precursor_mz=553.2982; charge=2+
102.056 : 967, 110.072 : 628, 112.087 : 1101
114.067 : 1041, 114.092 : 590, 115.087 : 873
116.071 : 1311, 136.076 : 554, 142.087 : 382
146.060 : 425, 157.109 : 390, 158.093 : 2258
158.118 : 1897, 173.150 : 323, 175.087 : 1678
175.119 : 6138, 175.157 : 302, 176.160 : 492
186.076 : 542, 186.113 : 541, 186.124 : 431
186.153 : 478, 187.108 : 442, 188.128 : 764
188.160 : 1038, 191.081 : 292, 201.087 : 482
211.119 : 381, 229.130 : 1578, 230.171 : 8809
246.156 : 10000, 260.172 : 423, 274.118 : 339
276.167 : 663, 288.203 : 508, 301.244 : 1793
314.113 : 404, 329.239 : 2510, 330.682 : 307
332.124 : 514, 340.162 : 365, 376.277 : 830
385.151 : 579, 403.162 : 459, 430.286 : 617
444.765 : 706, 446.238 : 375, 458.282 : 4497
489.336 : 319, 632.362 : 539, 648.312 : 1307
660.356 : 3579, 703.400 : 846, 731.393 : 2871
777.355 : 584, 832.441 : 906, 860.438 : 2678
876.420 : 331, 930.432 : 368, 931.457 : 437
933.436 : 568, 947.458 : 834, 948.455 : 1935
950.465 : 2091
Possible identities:
- [TMT6plex]-VEW[Oxidation]AEAR 90%
Error: +4.7 ppm
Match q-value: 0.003
From protein: Carnitine O-palmitoyltransferase 1, muscle isoform (Cpt1b, Q924X2)
Residues: 390-396
Precursor neutral mass: 1104.582 Da
Annotated peaks: 102.056 -> Imm-E, 112.087 -> Imm-R-NH3, 157.109 -> y1-H2O, 158.093 -> y1-NH3, 175.119 -> y1, 201.087 -> internal AE, 229.130 -> y2-NH3, 230.171 -> tag ion, 246.156 -> y2, 274.118 -> internal W[Oxidation]A, 301.244 -> a1, 314.113 -> internal EW[Oxidation]-H2O, 329.239 -> b1, 332.124 -> internal EW[Oxidation], 385.151 -> internal EW[Oxidation]A-H2O, 403.162 -> internal EW[Oxidation]A, 430.286 -> a2, 446.238 -> y4, 458.282 -> b2, 632.362 -> a3, 648.312 -> y5, 660.356 -> b3, 703.400 -> a4, 731.393 -> b4, 777.355 -> y6, 832.441 -> a5, 860.438 -> b5

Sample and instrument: Organism(s): Mus musculus. Digestion enzyme: trypsin. Which instrument and fragmentation? Q Exactive and HCD.